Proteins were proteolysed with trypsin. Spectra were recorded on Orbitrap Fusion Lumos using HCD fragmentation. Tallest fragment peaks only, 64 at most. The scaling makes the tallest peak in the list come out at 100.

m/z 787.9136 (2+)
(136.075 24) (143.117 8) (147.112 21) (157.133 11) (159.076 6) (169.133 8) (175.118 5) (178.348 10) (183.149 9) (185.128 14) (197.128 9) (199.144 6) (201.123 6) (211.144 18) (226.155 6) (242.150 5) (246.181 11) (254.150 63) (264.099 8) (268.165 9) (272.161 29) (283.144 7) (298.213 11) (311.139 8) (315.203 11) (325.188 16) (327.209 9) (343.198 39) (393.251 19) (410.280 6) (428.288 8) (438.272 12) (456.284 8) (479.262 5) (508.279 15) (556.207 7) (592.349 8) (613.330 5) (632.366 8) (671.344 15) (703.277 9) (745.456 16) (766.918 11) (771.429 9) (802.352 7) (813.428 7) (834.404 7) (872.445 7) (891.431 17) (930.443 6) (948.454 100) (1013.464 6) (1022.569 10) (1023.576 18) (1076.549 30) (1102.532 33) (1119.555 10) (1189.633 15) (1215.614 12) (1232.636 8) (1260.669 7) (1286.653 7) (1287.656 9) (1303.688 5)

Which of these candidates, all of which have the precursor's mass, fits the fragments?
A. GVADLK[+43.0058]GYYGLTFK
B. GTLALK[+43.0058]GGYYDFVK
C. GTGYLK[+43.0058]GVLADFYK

GTLALK[+43.0058]GGYYDFVK, listed as B. b and y ions that find a matching peak: 1 for A, 15 for B and 2 for C.

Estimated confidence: highly likely, 90%
Fragment annotation: 948.454 -> y8 | 254.150 -> b3-H2O | 343.198 -> b4 | 1102.532 -> y9-NH3 | 272.161 -> b3 | 136.075 -> imm. Y | 147.112 -> y1 | 393.251 -> y3 | 891.431 -> y7 | 325.188 -> b4-H2O | 508.279 -> y4 | 671.344 -> y5 | 185.128 -> internal LA | 1215.614 -> y10-NH3 | 438.272 -> b5-H2O | 246.181 -> y2 | 315.203 -> a4 | 157.133 -> internal LA-CO | 298.213 -> internal LAL | 1119.555 -> y9 | 1287.656 -> y11-NH3 M+1 | 456.284 -> b5 | 1232.636 -> y10 | 428.288 -> a5 | 834.404 -> y6 | 1286.653 -> y11-NH3 | 930.443 -> y8-H2O | 159.076 -> b2 | 1303.688 -> y11